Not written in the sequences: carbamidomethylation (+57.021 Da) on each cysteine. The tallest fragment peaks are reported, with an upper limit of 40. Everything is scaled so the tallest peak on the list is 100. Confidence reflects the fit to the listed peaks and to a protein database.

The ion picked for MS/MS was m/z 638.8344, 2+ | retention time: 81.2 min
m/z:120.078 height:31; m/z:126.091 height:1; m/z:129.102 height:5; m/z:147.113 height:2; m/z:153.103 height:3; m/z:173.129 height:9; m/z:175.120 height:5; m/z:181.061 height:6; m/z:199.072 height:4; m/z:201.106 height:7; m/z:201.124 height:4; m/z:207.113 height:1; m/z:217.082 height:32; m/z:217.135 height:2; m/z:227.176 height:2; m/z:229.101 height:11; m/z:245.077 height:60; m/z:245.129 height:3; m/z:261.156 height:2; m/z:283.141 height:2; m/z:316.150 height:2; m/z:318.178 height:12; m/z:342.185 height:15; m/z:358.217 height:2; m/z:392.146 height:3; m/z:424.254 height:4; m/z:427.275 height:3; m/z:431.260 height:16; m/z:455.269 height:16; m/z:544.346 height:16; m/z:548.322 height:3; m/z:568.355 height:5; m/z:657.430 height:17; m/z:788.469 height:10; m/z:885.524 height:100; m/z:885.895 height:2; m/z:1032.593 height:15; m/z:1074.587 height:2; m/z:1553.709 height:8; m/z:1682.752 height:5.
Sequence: DEFPMILIGNK (prob. 99%)
Molecular formula: C58H93N13O17S
Share of listed intensity explained: 79%
Source protein: Ras-related protein R-Ras2 (RRAS2, P62070)
Observed mass: 1275.654 Da
Order taken from the database: D1-E2
Peak labels: 129.102 (y1-18) | 147.113 (y1) | 201.106 (int. PM-28) | 217.082 (a2) | 217.135 (int. FP-28) | 227.176 (int. IL) | 229.101 (int. PM) | 245.077 (b2) | 245.129 (int. FP) | 261.156 (y2) | 318.178 (y3) | 342.185 (int. PMI) | 358.217 (int. MIL) | 392.146 (b3) | 431.260 (y4) | 455.269 (int. PMIL) | 544.346 (y5) | 568.355 (int. PMILI) | 657.430 (y6) | 788.469 (y7) | 885.524 (y8) | 1032.593 (y9)

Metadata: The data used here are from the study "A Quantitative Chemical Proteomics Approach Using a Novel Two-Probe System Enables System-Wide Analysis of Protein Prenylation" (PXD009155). The study's record names Homo sapiens and Mus musculus. Protein cleavage by trypsin. Mass spectrometer: Q Exactive.